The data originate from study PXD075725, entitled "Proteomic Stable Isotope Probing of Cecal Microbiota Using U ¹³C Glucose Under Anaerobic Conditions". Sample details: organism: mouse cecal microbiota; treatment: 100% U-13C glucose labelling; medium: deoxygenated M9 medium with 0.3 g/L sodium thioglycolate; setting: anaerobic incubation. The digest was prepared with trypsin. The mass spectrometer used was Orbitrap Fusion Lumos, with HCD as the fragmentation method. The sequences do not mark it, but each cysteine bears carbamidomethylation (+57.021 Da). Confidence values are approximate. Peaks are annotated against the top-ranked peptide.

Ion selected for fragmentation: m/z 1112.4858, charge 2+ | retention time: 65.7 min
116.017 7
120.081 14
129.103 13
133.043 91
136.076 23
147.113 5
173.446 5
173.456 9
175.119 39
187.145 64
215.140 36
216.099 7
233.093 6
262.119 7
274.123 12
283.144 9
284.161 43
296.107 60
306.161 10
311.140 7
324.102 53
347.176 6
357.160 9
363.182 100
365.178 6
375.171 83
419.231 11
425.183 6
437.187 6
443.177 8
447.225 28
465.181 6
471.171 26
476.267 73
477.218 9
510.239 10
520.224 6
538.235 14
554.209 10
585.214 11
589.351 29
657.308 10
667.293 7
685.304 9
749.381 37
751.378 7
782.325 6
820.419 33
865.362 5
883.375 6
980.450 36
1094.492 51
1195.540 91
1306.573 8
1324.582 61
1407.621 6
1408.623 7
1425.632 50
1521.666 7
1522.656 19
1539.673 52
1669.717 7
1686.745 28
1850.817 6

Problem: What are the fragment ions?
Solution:
175.119 y1
306.161 y2
363.182 y3
476.267 y4
589.351 y5
749.381 y6
820.419 y7
980.450 y8
1094.492 y9
1195.540 y10
1324.582 y11
1425.632 y12
1539.673 y13
1686.745 y14
215.140 b2
375.171 b3
538.235 b4
685.304 b5
1306.573 y11-18
1407.621 y12-18
1521.666 y13-18
1522.656 y13-17
1669.717 y14-17
357.160 b3-18
520.224 b4-18
667.293 b5-18
782.325 b6-17
883.375 b7-17
187.145 a2
347.176 a3
510.239 a4
657.308 a5
216.099 internal-NT
262.119 internal-FN
274.123 internal-LC
283.144 internal-YF-28
296.107 internal-CY-28
311.140 internal-YF
324.102 internal-CY
425.183 internal-YFN
437.187 internal-LCY
471.171 internal-CYF
585.214 internal-CYFN
120.081 imm. F
133.043 imm. C(cam)
136.076 imm. Y
1408.623 y12-18 13C

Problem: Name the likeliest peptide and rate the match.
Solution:
- TLCYFNTETNCACILGMR - very strong

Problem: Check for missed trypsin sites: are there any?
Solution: None were missed.